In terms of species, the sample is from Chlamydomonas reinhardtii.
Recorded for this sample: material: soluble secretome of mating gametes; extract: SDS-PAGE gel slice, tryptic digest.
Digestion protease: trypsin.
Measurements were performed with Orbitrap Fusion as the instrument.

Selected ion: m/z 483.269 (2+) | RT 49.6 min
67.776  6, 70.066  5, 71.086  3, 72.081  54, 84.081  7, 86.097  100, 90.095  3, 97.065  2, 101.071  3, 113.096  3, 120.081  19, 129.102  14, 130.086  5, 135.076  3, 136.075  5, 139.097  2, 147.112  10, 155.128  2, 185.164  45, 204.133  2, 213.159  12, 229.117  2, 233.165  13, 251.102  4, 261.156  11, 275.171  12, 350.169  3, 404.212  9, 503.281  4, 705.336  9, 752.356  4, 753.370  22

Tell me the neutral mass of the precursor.
Multiplying (m/z − 1.00728) by 2 gives a neutral mass of 964.523 Da.

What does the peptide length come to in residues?
9 residues long.

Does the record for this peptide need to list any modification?
No, nothing to report.

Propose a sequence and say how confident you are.
VLSYVEAGK (confidence 0.99)

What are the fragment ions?
V immonium at 72.08, K-NH3 immonium at 84.08, L/I immonium at 86.10, y1-H2O at 129.10, y1-NH3 at 130.09, Y immonium at 136.08, y1 at 147.11, a2 at 185.16, y2 at 204.13, b2 at 213.16, VE internal at 229.12, SY internal at 251.10, y3 at 275.17, SYV internal at 350.17, y4 at 404.21, y5 at 503.28, y7 at 753.37

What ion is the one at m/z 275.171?
Ion: y3. m/z: 275.171. Corresponds to the last 3 residues (AGK), charge 1+.

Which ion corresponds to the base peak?
m/z 86.097 is due to L/I immonium, that is, the immonium ion of leucine or isoleucine.

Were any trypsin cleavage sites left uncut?
The peptide contains none.